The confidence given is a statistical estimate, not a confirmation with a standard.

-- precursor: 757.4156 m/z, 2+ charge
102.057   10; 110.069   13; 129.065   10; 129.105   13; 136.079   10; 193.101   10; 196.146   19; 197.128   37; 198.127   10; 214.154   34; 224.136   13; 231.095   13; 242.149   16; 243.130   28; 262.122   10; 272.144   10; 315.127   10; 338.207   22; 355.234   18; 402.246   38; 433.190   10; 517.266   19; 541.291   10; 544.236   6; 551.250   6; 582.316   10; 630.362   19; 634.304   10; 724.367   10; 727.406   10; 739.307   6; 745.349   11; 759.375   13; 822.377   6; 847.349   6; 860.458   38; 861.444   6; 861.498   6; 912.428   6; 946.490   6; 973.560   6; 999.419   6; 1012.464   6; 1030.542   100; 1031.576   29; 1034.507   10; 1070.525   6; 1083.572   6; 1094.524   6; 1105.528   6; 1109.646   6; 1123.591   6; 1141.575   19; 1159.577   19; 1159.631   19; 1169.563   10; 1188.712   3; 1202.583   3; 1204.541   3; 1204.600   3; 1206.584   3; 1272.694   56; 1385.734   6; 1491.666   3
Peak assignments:
- a2, 214.15
- b2-18, 224.14
- b2, 242.15
- b3-17, 338.21
- b3, 355.23
- y8, 860.46
- y10, 1030.54
- y11-18, 1141.58
- y11, 1159.58
- y12, 1272.69
Leading candidate: LQLELGEALSDLGR
ID confidence: 0.80

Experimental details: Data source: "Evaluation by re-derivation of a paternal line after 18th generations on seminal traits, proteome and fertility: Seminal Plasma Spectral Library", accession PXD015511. Taxon: Oryctolagus cuniculus. Recorded for this sample: strain: paternal line R; material: seminal plasma; extract: 1D SDS-PAGE gel slices, in-gel trypsin digest. Digestion was done with trypsin. Source instrument: TripleTOF 5600.